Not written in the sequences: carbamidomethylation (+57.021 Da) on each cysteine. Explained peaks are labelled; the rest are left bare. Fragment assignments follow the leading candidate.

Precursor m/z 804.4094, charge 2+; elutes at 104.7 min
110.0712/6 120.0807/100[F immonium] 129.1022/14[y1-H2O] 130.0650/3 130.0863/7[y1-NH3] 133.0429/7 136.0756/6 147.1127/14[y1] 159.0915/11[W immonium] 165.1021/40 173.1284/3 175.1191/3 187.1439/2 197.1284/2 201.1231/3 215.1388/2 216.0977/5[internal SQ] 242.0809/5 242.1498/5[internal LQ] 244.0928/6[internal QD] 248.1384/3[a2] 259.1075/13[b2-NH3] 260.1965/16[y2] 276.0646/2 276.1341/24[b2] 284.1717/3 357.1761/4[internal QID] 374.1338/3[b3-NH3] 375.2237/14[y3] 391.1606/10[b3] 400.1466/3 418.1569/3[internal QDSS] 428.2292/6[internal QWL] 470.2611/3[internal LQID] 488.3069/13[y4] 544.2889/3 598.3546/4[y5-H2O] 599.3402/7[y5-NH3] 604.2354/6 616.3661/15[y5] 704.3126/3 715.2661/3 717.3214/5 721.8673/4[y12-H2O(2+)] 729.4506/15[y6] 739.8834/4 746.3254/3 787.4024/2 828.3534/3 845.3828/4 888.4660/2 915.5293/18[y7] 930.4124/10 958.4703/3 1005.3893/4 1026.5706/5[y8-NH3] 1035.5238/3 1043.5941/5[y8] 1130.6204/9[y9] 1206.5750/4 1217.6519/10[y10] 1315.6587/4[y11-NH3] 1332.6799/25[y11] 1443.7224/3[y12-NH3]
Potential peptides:
1) FQDSSQWLQIDLK [firm, 99%]
Mods: none
Formula: C73H110N18O23
Error: +3.2 ppm
Share of listed intensity explained: 72%
Bonds covered: 11 of 12
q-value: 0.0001
From protein: Retinoschisin (RS1, F1MPS1)
Residues: 116-128
Measured neutral mass: 1606.804 Da

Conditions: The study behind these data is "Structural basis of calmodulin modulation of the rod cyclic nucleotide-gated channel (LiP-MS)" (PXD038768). The specimen is from Bos taurus. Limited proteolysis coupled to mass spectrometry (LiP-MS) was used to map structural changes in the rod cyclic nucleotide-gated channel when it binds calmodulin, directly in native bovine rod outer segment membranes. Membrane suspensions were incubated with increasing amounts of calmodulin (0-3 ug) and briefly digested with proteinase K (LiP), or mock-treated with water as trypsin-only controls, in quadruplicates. Sample details: material: rod outer segment membranes. Protein digestion was performed with trypsin. Instrument and fragmentation method: Orbitrap Exploris 480, HCD.